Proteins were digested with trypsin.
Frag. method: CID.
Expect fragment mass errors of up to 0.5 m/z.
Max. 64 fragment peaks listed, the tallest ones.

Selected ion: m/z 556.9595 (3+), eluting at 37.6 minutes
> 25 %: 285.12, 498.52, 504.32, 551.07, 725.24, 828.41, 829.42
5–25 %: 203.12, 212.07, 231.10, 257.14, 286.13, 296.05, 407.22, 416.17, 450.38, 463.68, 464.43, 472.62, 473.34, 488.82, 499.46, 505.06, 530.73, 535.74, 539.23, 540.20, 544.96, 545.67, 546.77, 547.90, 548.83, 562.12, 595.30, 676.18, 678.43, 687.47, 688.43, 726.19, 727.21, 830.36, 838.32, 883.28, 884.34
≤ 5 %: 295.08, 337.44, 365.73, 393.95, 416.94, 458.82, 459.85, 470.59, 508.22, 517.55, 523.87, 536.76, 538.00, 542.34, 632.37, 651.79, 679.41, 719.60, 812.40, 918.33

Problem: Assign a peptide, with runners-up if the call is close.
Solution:
- TGHALLHTLYGQAMR: confident, 99%

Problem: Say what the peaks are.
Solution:
551.07  precursor-H2O+++
504.32  y13+++
725.24  y6+
539.23  y9++
463.68  b9-H2O++
726.19  y6+ iso1
416.17  b8++
505.06  y4+
472.62  b9++
407.22  b8-H2O++
562.12  y5+
687.47  y12++
838.32  y7+
595.30  y10++
296.05  b3+
365.73  b7++
651.79  y11++